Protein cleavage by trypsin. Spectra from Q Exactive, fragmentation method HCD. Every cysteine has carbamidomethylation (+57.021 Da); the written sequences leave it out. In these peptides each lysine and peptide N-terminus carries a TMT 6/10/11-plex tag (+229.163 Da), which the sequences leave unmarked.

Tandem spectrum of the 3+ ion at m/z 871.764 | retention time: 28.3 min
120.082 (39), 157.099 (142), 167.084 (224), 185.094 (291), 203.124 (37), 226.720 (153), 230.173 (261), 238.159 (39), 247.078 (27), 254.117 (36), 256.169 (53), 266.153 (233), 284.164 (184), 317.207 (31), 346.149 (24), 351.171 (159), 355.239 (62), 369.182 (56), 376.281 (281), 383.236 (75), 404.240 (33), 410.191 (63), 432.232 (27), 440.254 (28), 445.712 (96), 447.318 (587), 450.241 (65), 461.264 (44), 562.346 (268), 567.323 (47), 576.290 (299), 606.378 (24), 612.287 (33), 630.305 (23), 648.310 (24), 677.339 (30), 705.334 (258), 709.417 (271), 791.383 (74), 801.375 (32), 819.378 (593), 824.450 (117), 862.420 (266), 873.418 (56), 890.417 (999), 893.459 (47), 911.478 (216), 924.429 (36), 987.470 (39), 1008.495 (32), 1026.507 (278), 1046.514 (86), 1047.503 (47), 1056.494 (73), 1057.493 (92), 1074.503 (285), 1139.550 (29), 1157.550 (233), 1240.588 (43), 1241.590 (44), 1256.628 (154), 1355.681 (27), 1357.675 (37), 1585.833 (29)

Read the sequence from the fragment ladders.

The precursor sits at m/z 871.764 with charge 3+, so the neutral mass is 2612.270 Da.

y ladder, starting at 19.018 for water plus a proton, read from the C-terminus:
y1 376.281: +357.263 = K(+229.16)
y2 447.318: +71.037 = A
y3 562.346: +115.028 = D
y4 709.417: +147.071 = F
y5 824.450: +115.033 = D
y6 911.478: +87.028 = S
y7 1026.507: +115.029 = D
y8 1157.550: +131.043 = M
y9 1256.628: +99.078 = V
y10 1355.681: +99.053 = V
Gap between the last y ion and the whole peptide (MH+): 1257.60 = a gap of unknown composition

b ions: N-terminus first, starting mass one proton (1.007):
b1 317.207: +316.200 = S with the terminal +229.16
b2 404.240: +87.033 = S
b3 461.264: +57.024 = G
b4 576.290: +115.026 = D
b5 705.334: +129.044 = E
b6 819.378: +114.044 = N
b7 890.417: +71.039 = A
b8 987.470: +97.053 = P
b9 1074.503: +87.033 = S

b 1074.503 plus y 1355.681 differs from the neutral mass plus two protons by 184.10 = maybe P + S; order not shown

Partial sequence: SSGDENAPS(184.10 Da)VVMDSDFDAK.

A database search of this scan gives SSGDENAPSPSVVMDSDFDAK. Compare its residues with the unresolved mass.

PS accounts for the 184.10 gap (calc. 184.085).
Its calculated mass is 2612.232 Da, and the precursor gives 2612.270.

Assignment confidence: very high
Assignments: 120.082 = immonium F, 157.099 = internal-PS-CO, 167.084 = internal-PS-H2O, 185.094 = internal-PS, 230.173 = tag ion, 247.078 = internal-MD, 266.153 = internal-PSV-H2O, 284.164 = internal-PSV, 317.207 = b1, 346.149 = internal-VMD, 369.182 = internal-PSPS, 376.281 = y1, 383.236 = internal-PSVV, 404.240 = b2, 447.318 = y2, 461.264 = b3, 562.346 = y3, 567.323 = internal-PSPSVV, 576.290 = b4, 677.339 = a5, 705.334 = b5, 709.417 = y4, 791.383 = a6, 801.375 = b6-H2O, 819.378 = b6, 824.450 = y5, 862.420 = a7, 890.417 = b7, 911.478 = y6, 987.470 = b8, 1008.495 = y7-H2O, 1026.507 = y7, 1046.514 = a9, 1047.503 = a9 M+1, 1056.494 = b9-H2O, 1057.493 = b9-H2O M+1, 1074.503 = b9, 1157.550 = y8, 1240.588 = b11-H2O, 1241.590 = b11-H2O M+1, 1256.628 = y9, 1355.681 = y10